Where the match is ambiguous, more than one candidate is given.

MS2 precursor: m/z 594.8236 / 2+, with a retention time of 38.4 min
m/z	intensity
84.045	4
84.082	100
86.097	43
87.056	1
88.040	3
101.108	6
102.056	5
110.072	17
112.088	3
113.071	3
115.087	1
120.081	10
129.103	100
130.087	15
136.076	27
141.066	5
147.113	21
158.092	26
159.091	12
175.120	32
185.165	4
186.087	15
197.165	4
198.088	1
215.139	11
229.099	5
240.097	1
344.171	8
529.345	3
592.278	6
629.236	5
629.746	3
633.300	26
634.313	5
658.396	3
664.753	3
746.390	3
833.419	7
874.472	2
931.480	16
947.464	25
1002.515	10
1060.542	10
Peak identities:
175.120 → y1+ +R
633.300 → y5+
746.390 → y6+ +L
833.419 → y7+ +S
947.464 → y8+ +N
1060.542 → y9+ +L
158.092 → y1-NH3+
101.108 → a1+
84.045 → immonium E-H2O
84.082 → immonium K-NH3
86.097 → immonium L/I
87.056 → immonium N
102.056 → immonium E
112.088 → immonium R-NH3
Interpretation: KLNSLPEMTR (99%)
Modifications: none | Chemical formula: C50H89N15O16S | Precursor error: -0.5 ppm | Share of listed intensity explained: 48% | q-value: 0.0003 | Precursor neutral mass: 1187.633 Da | Stretches of unproven order: P6-T9

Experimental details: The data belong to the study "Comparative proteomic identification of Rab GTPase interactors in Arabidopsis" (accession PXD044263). Origin (species): Arabidopsis thaliana. Liquid-grown seedling roots treated with NAA; DTSSP crosslinking, microsome solubilisation in CHAPS, anti-GFP magnetic bead co-IP; short SDS-PAGE, in-gel trypsin digestion; C18 nanoLC 60 min gradient, Q Exactive HF, top-12 HCD. Experimental condition: strain: Col-0; material: roots; treatment: naphthyl acetic acid; dose: 5 µM; time: 3 days after treatment (17 days growth); medium: 0.3x Murashige and Skoog, 1% sucrose, liquid; extract: anti-GFP co-immunoprecipitation of crosslinked microsomes. Proteins were subjected to digestion with trypsin.